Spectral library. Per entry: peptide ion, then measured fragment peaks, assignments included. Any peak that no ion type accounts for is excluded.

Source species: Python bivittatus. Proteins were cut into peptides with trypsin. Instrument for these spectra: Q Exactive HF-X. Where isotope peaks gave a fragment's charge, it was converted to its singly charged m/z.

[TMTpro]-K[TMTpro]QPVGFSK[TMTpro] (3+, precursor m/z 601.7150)
305.214  35 "whole tag"
369.262  30 "b1++"
451.320  36 "y1"
538.352  37 "y2"
559.862  10 "b5++"
633.397  6 "b6++"
676.912  8 "b7++"
737.515  19 "b1"
742.442  77 "y4"
837.580  33 "a2"
841.508  13 "y5"
865.575  90 "b2"
938.563  100 "y6"
1033.701  29 "a4"
1049.595  17 "y7-NH3"
1061.696  35 "b4"
1066.618  18 "y7"
Estimated confidence: confident

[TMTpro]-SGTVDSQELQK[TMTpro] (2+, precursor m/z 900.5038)
305.214  7 "whole tag"
392.246  6 "b1"
449.267  2 "b2"
451.320  17 "y1"
522.320  2 "a3"
550.315  6 "b3"
561.368  1 "y2-H2O"
562.351  3 "y2-NH3"
579.378  10 "y2"
621.388  2 "a4"
649.384  6 "b4"
692.462  9 "y3"
764.410  18 "b5"
821.504  6 "y4"
851.442  4 "b6"
891.497  5 "p-H2O++"
932.537  1 "y5-NH3"
949.563  3 "y5"
951.506  1 "a7"
961.490  1 "b7-H2O"
979.501  6 "b7"
1036.594  15 "y6"
1080.546  2 "a8"
1108.544  14 "b8"
1151.622  7 "y7"
1193.637  1 "a9"
1221.627  10 "b9"
1250.694  2 "y8"
1331.669  1 "b10-H2O"
1349.685  9 "b10"
1408.763  4 "y10"
1799.997  100 "p"
Estimated confidence: confident

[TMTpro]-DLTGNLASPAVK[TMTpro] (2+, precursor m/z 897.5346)
169.097  3 "PA internal"
305.215  19 "whole tag"
420.242  48 "b1"
451.320  78 "y1"
505.330  6 "a2"
533.326  21 "b2"
550.389  26 "y2"
621.426  6 "y3"
634.373  21 "b3"
691.396  10 "b4"
718.479  100 "y4"
777.445  6 "a5"
805.438  44 "b5"
805.510  44 "y5"
876.548  25 "y6"
889.030  9 "p-NH3++"
918.522  20 "b6"
972.542  2 "b7-NH3"
989.559  20 "b7"
989.633  9 "y7"
1048.597  6 "a8"
1058.578  19 "b8-H2O"
1076.591  49 "b8"
1160.697  10 "y9"
1216.692  3 "a10"
1244.680  15 "b10"
1261.746  8 "y10"
Estimated confidence: confident

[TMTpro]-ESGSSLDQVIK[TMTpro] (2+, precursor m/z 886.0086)
305.214  7 "whole tag"
406.262  3 "a1"
434.257  15 "b1"
451.320  35 "y1"
521.289  5 "b2"
564.404  20 "y2"
578.311  3 "b3"
637.349  2 "a4"
663.473  8 "y3"
665.343  6 "b4"
724.380  1 "a5"
734.364  2 "b5-H2O"
752.375  8 "b5"
773.520  1 "y4-H2O"
774.504  6 "y4-NH3"
791.531  15 "y4"
837.464  2 "a6"
847.447  2 "b6-H2O"
865.459  5 "b6"
906.559  7 "y5"
962.475  1 "b7-H2O"
980.486  29 "b7"
1019.641  3 "y6"
1080.547  3 "a8"
1090.527  1 "b8-H2O"
1106.674  3 "y7"
1108.544  23 "b8"
1179.619  4 "a9"
1189.596  2 "b9-H2O"
1193.706  2 "y8"
1207.613  22 "b9"
1250.729  3 "y9"
1302.684  1 "b10-H2O"
1320.697  16 "b10"
1337.762  7 "y10"
1771.009  100 "p"
Estimated confidence: confident

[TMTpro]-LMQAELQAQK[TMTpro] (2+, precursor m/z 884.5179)
305.214  24 "whole tag"
390.304  12 "a1"
418.299  34 "b1"
451.320  49 "y1"
549.340  18 "b2"
562.351  4 "y2-NH3"
579.379  15 "y2"
650.416  25 "y3"
677.398  19 "b3"
748.435  15 "b4"
761.448  5 "y4-NH3"
778.475  13 "y4"
877.477  28 "b5"
891.560  13 "y5"
990.562  18 "b6"
1020.602  8 "y6"
1091.638  14 "y7"
1118.620  18 "b7"
1189.657  12 "b8"
1219.700  5 "y8"
1317.713  5 "b9"
1350.738  10 "y9"
1768.034  100 "p"
Estimated confidence: confident